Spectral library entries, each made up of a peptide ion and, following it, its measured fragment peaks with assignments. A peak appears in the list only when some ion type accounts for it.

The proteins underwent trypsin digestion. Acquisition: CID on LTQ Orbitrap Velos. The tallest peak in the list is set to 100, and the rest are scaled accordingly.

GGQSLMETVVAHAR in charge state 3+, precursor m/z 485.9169
173.128|12.2 int(SL-CO)
175.119|2.1 y1+
201.123|6.8 int(SL)
243.108|6.0 b3+
277.164|4.3 y5++
312.131|4.2 b4-H2O+
330.140|6.4 b4+
377.222|4.1 y7++
425.214|7.6 b5-H2O+
426.195|3.3 b5-NH3+
441.743|11.4 y8++
443.225|18.8 b5+
447.903|43.8 y12+++
454.253|3.8 y4+
466.909|2.6 y13+++
507.264|79.0 y9++
553.321|3.2 y5+
563.805|39.8 y10++
598.316|3.2 y11-H2O++
607.321|100.0 y11++
662.345|6.4 y12-H2O++
662.840|11.0 y12-NH3++
671.351|11.7 y12++
Confidence in the match: 99%

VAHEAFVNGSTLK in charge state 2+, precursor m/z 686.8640
267.108|2.4 int(HE)
290.161|2.9 b3-H2O+
308.171|11.0 b3+
361.242|2.1 y3+
437.214|14.2 b4+
448.276|2.0 y4+
498.227|2.6 b10-NH3++
505.296|4.8 y5+
508.251|17.0 b5+
592.808|2.1 y11-H2O++
593.303|4.1 y11-NH3++
601.811|100.0 y11++
619.341|15.4 y6+
637.329|10.9 y12++
655.316|12.0 b6+
677.857|2.5 p-H2O++
718.408|14.5 y7+
754.387|10.8 b7+
865.477|21.4 y8+
868.425|2.3 b8+
936.514|29.5 y9+
1065.556|20.4 y10+
1226.609|2.3 b12+
Confidence in the match: 99%

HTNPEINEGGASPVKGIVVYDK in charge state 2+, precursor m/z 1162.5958
425.202|6.1 y3+
524.271|11.5 y4+
579.251|5.3 b5+
623.339|10.6 y5+
674.324|3.0 b6-H2O+
692.335|10.8 b6+
775.438|3.1 y7-H2O+
793.443|21.9 y7+
806.377|6.4 b7+
851.426|2.9 b17++
851.926|3.4 b17++ iso1
900.964|2.9 b18++
901.466|5.2 b18++ iso1
917.407|5.4 b8-H2O+
921.535|8.6 y8+
935.418|17.0 b8+
941.981|3.2 b19-NH3++
950.496|8.2 b19++
986.523|10.7 y19++
1023.029|4.4 b20-H2O++
1032.032|11.2 b20++
1034.546|3.6 y20-H2O++
1035.035|8.4 y20-NH3++
1043.543|27.4 y20++
1049.462|2.8 b10+
1080.538|30.4 b21-H2O++
1089.545|100.0 b21++
1094.070|15.5 y21++
1102.480|3.3 b11-H2O+
1117.666|17.1 y10+
1120.499|14.1 b11+
1189.522|7.2 b12-H2O+
1204.693|9.2 y11+
1207.530|19.8 b12+
1332.746|4.5 y13+
1386.638|3.1 b14-NH3+
1389.768|20.7 y14+
1403.653|13.1 b14+
1513.741|3.8 b15-H2O+
1518.818|4.6 y15+
1519.828|5.4 y15+ iso1
1531.744|12.8 b15+
1632.855|14.8 y16+
1701.843|9.4 b17+
1745.944|6.4 y17+
1800.923|7.6 b18+
1801.920|9.9 b18+ iso1
1899.990|7.2 b19+
1972.027|17.2 y19+
Confidence in the match: 99%

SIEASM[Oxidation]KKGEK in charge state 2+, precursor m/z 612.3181
330.167|2.3 b3+
333.176|7.9 y3+
373.207|2.8 a4+
401.204|1.7 b4+
438.733|2.6 y8-H2O++
447.739|6.3 y8++
461.271|3.7 y4+
480.262|2.3 y9-CH4SO++
503.251|6.1 y9-H2O++
512.260|12.4 y9++
539.265|12.5 b10++
580.319|100.0 p-CH4SO++
603.313|76.5 p-H2O++
763.366|2.5 b7+
823.434|4.1 y7+
891.458|6.2 b8+
894.472|4.9 y8+
1023.516|3.1 y9+
1077.526|3.8 b10+
Confidence in the match: 99%

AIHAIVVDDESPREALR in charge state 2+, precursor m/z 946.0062
304.177|7.7 b3-H2O+
322.186|14.6 b3+
359.239|8.0 y3+
393.224|31.4 b4+
470.276|9.7 y4-H2O+
488.280|7.0 y4+
506.308|47.2 b5+
605.377|59.5 b6+
704.446|47.9 b7+
741.438|15.5 y6+
785.414|10.6 y14++
810.462|7.4 y7-H2O+
819.471|74.8 b8+
828.468|40.4 y7+
853.948|11.7 y15++
916.496|13.9 b9-H2O+
934.499|39.1 b9+
957.511|57.4 y8+
1054.529|17.0 y9-H2O+
1055.521|18.4 y9-NH3+
1063.544|20.5 b10+
1072.537|100.0 y9+
1150.569|8.1 b11+
1170.538|8.3 y10-NH3+
1187.562|7.7 y10+
1269.605|12.1 y11-NH3+
1368.676|11.5 y12-NH3+
1532.771|9.6 b14+
1716.891|12.3 b16+
Confidence in the match: 99%